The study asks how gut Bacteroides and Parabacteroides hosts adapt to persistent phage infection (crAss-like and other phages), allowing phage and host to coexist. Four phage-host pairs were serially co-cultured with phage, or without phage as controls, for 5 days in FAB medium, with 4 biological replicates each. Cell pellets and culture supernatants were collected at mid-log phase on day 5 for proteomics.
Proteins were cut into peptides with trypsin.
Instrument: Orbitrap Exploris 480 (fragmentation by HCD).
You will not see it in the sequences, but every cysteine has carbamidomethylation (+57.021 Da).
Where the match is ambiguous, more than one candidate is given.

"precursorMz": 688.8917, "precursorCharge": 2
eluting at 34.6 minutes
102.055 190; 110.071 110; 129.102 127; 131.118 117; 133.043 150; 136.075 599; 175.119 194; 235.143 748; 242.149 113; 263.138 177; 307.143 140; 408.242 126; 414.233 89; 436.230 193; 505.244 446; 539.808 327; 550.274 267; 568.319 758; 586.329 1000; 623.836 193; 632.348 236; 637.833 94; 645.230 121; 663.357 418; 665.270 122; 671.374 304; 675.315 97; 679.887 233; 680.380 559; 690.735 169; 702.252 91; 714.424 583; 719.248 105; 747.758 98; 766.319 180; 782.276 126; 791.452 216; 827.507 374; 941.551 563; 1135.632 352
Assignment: LQGHNIKPSVQR
Match probability: 0.99
Monoisotopic mass: 1375.7684 Da
Error: +0.3 ppm
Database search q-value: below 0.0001
Neutral mass: 1375.769 Da
Identified fragments:
- immonium H, 110.071
- y1, 175.119
- b2, 242.149
- b4, 436.230
- y9++, 539.808
- b5, 550.274
- y10++, 568.319
- y5, 586.329
- y11-NH3++, 623.836
- y11++, 632.348
- b6, 663.357
- precursor-H2O++, 679.887
- precursor-NH3++, 680.380
- y6, 714.424
- b7, 791.452
- y7, 827.507
- y8, 941.551
- y10, 1135.632